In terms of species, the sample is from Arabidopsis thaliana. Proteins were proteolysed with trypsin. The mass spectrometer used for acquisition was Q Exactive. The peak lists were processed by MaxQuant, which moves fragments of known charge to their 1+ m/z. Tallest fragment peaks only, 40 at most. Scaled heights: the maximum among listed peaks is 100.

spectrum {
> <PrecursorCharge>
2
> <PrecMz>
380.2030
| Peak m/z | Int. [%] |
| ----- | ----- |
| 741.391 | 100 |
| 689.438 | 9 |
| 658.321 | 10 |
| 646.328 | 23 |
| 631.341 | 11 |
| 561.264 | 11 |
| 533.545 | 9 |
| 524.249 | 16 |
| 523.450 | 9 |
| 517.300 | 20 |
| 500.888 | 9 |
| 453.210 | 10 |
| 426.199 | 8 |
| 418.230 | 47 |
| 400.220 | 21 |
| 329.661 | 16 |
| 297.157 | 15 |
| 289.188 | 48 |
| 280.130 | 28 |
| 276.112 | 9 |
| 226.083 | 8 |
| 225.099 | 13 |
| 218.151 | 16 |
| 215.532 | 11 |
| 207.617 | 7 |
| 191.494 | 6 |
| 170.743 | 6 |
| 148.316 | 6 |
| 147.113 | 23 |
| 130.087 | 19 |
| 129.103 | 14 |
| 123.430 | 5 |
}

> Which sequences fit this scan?
1. QNVEAAK (very strong)

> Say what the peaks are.
129.103 -> y1-H2O, 130.087 -> y1-NH3, 147.113 -> y1, 218.151 -> y2, 225.099 -> b2-H2O, 226.083 -> b2-NH3, 289.188 -> y3, 400.220 -> y4-H2O, 418.230 -> y4, 453.210 -> b4-H2O, 517.300 -> y5, 524.249 -> b5-H2O, 631.341 -> y6

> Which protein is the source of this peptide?
Large ribosomal subunit protein uL30y (RPL7B, P60040), residues 28 to 34.